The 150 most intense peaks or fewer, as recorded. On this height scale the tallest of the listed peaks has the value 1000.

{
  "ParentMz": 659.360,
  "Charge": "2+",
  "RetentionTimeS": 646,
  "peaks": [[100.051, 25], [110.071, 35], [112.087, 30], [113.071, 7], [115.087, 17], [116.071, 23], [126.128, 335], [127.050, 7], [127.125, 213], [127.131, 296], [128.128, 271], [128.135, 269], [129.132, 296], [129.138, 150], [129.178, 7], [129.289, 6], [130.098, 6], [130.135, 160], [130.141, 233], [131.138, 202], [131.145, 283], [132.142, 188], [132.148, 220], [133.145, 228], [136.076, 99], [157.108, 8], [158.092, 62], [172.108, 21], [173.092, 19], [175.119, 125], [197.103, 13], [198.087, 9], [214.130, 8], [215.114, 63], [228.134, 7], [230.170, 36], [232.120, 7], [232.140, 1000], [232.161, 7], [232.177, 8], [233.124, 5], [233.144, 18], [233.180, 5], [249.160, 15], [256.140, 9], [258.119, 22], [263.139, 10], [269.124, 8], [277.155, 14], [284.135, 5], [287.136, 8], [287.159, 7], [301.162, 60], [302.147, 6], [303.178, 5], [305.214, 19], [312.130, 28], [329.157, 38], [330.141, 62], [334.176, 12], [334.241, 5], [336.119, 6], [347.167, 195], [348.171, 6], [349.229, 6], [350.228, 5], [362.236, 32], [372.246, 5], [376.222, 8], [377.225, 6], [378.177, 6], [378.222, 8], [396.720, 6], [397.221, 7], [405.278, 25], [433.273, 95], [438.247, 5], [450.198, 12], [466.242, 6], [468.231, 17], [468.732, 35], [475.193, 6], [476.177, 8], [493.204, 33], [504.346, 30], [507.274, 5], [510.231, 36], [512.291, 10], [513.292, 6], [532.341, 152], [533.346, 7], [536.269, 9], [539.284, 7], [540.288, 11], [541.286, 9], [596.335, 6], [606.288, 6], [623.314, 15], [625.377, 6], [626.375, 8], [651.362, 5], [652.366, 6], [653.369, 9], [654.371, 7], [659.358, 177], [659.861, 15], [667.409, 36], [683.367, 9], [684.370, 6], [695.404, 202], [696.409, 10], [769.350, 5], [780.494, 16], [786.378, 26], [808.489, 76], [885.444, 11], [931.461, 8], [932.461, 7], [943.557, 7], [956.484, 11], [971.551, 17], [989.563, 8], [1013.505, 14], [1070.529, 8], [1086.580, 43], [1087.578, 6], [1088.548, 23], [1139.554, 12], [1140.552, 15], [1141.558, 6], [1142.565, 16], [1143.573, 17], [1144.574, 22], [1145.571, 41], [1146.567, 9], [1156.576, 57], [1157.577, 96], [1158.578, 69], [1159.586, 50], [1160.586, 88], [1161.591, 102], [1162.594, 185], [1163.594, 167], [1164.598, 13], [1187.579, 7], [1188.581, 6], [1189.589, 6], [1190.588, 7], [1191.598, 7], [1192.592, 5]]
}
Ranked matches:
- (tmtpro)-GAVYIYN(deam)GR (99%)
Calculated mass: 1316.7049 Da; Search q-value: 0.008; Observed mass: 1316.705 Da; Stretches of unproven order: none
Peak annotations:
* 112.09 = imm. R-NH3
* 126.13 = reporter
* 127.13 = reporter
* 127.13 = reporter
* 128.13 = reporter
* 128.14 = reporter
* 129.13 = reporter
* 129.14 = reporter
* 130.14 = reporter
* 130.14 = reporter
* 131.14 = reporter
* 131.15 = reporter
* 132.14 = reporter
* 132.15 = reporter
* 133.15 = reporter
* 136.08 = imm. Y
* 157.11 = y(1)-H2O
* 158.09 = y(1)-NH3
* 175.12 = y(1)
* 214.13 = y(2)-H2O
* 215.11 = y(2)-NH3
* 232.14 = y(2)
* 249.16 = int. YI-CO
* 263.14 = int. VY
* 277.16 = int. YI
* 305.21 = tag ion
* 329.16 = y(3)-H2O
* 330.14 = y(3)-NH3
* 334.18 = int. AVY
* 334.24 = a(1)
* 336.12 = int. YN(deam)G
* 347.17 = y(3)
* 348.17 = y(3) isotope
* 362.24 = b(1)
* 376.22 = int. VYI
* 405.28 = a(2)
* 433.27 = b(2)
* 493.20 = y(4)-NH3
* 504.35 = a(3)
* 510.23 = y(4)
* 532.34 = b(3)
* 533.35 = b(3) isotope
* 539.28 = int. VYIY
* 606.29 = y(5)-NH3
* 623.31 = y(5)
* 659.36 = parent 2+
* 659.86 = parent 2+ isotope
* 667.41 = a(4)
* 695.40 = b(4)
* 696.41 = b(4) isotope
* 769.35 = y(6)-NH3
* 780.49 = a(5)
* 786.38 = y(6)
* 808.49 = b(5)
* 885.44 = y(7)
* 943.56 = a(6)
* 956.48 = y(8)
* 971.55 = b(6)
* 1086.58 = b(7)
* 1087.58 = b(7) isotope

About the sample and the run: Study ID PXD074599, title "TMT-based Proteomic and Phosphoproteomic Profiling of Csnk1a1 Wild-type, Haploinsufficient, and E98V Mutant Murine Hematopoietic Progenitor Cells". Sample: Mus musculus. Conditions of this sample: material: hematopoietic progenitor cells; extract: total proteome; mixed genotypes: Csnk1a1 wild type, heterozygous floxed, haploinsufficient, E98V mutant; fraction: 28. Proteolysis was carried out with trypsin. Acquisition details: instrument Orbitrap Exploris 480, fragmentation HCD.